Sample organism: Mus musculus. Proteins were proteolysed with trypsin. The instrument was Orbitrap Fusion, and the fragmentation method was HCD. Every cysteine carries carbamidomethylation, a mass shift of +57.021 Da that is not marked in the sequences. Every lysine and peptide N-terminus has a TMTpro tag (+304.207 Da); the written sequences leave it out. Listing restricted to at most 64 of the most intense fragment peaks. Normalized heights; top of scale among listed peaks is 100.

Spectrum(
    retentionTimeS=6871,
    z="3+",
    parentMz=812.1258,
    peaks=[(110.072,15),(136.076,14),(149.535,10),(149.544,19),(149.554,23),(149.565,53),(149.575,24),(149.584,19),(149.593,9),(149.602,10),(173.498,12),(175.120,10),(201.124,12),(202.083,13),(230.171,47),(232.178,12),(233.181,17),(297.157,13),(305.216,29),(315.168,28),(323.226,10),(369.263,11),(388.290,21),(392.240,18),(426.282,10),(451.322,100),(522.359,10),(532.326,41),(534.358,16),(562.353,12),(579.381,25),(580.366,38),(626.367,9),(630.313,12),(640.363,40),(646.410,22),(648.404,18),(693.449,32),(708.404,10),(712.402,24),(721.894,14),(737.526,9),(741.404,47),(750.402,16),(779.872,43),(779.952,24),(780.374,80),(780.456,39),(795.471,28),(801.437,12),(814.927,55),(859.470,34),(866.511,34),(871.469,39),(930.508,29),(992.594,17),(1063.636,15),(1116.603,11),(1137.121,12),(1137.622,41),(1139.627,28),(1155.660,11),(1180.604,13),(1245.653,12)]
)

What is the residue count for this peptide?
Number of residues: 13.

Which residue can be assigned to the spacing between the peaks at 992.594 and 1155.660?
A residue mass of 163.063, that of tyrosine (Y), matches the observed gap of 163.066.

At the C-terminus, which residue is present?
Lysine [K].

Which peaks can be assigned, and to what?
{"y1 +K": 451.322, "y2 +E": 580.366, "y3 +I": 693.449, "y6 +GEL": 992.594, "y7 +Y": 1155.660, "b1 +K": 737.526, "b1(2+)": 369.263, "b2(2+) +N": 426.282, "b4 +PD": 1063.636, "b4(2+)": 532.326, "b6(2+) +SQ[Deamidated]": 640.363, "b7(2+) +Y": 721.894, "b8(2+) +G": 750.402, "b9(2+) +E": 814.927, "b10(2+) +L": 871.469, "y2-18": 562.353, "b8-18(2+)": 741.404, "Y immonium": 136.076, "cleaved tag": 305.216}

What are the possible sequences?
KNPDSQ[Deamidated]YGELIEK [0.95]

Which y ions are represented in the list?
y1, y2, y3, y6 and y7.

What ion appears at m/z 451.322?
The ion y1 gives the peak at m/z 451.322; it corresponds to the last residue (K), charge 1+.